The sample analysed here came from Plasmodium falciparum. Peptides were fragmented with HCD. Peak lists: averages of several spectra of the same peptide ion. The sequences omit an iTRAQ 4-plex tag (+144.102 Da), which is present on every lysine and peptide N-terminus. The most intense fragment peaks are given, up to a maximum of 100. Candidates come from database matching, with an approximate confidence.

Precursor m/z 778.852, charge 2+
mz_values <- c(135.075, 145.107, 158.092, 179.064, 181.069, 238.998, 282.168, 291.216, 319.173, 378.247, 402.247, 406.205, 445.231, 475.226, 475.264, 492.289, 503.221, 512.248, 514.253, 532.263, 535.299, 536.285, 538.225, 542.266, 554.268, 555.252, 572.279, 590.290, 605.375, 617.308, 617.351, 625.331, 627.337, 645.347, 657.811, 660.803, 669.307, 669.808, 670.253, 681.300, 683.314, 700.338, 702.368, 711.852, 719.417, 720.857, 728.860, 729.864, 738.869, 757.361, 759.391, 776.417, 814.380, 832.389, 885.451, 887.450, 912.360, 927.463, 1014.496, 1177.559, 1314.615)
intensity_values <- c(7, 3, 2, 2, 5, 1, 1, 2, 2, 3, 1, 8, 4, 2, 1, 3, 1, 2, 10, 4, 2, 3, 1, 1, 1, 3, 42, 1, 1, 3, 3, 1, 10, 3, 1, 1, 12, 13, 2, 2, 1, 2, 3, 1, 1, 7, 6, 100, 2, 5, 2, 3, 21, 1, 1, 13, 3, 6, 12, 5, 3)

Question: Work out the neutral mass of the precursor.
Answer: 1555.689 Da; that is (m/z − 1.00728) times 2.

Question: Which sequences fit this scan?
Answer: HYSLGGQPS(+79.97)SSGR
Confidence in the match: highly likely, 85%
Other candidates: HYSLGGQPSS(+79.97)SGR (less likely, 15%)

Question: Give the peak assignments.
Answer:
mz,ion
145.107,whole tag
158.092,y(1)-NH3
282.168,b(1)
319.173,y(3)
406.205,y(4)
445.231,b(2)
475.226,y(5)-H3PO4
514.253,b(3)-H2O
532.263,b(3)
572.279,y(6)-H3PO4
617.351,a(4)
627.337,b(4)-H2O
645.347,b(4)
670.253,y(6)
700.338,y(7)-H3PO4
702.368,b(5)
729.864,precursor-H3PO4^2
757.361,y(8)-H3PO4
759.391,b(6)
814.380,y(9)-H3PO4
887.450,b(7)
912.360,y(9)
927.463,y(10)-H3PO4
1014.496,y(11)-H3PO4
1177.559,y(12)-H3PO4

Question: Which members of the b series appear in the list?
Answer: b1, b2, b3, b4, b5, b6 and b7.